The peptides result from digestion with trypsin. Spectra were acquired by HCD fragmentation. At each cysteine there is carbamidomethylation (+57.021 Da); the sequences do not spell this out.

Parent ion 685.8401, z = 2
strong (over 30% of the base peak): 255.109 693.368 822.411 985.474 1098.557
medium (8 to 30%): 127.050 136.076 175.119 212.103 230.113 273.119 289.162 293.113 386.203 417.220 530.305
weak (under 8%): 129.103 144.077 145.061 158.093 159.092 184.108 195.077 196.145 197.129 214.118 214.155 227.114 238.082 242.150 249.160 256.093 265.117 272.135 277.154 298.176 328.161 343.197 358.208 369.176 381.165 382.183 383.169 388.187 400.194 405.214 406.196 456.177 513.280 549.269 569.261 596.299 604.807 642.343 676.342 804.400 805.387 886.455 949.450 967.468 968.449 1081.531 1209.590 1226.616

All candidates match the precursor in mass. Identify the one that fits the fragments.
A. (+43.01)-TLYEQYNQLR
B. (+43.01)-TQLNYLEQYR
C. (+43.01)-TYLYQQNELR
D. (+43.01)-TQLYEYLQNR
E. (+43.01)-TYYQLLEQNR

Option D. Looking at matched b and y ions, we get 5 for A, 7 for B, 3 for C, 13 for D and 5 for E.

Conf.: 99%
Ions assigned:
- y1 +R, 175.119
- y2 +N, 289.162
- y3 +Q, 417.220
- y4 +L, 530.305
- y5 +Y, 693.368
- y6 +E, 822.411
- y7 +Y, 985.474
- y8 +L, 1098.557
- y9 +Q, 1226.616
- b1 +(+43.01)-T, 145.061
- b2 +Q, 273.119
- b3 +L, 386.203
- b4 +Y, 549.269
- y1-NH3, 158.093
- y2-NH3, 272.135
- y3-NH3, 400.194
- y4-NH3, 513.280
- y5-NH3, 676.342
- y6-H2O, 804.400
- y6-NH3, 805.387
- y7-H2O, 967.468
- y7-NH3, 968.449
- y8-NH3, 1081.531
- y9-NH3, 1209.590
- y9-H2O++, 604.807
- b2-H2O, 255.109
- b2-NH3, 256.093
- b3-NH3, 369.176
- a3, 358.208
- internal-QL-CO, 214.155
- internal-QL, 242.150
- internal-LY-CO, 249.160
- internal-YE-CO, 265.117
- internal-LY, 277.154
- internal-YE, 293.113
- internal-LYE-H2O, 388.187
- internal-QLY, 405.214
- internal-LYE, 406.196
- internal-YEY, 456.177
- internal-LYEY, 569.261
- immonium Y, 136.076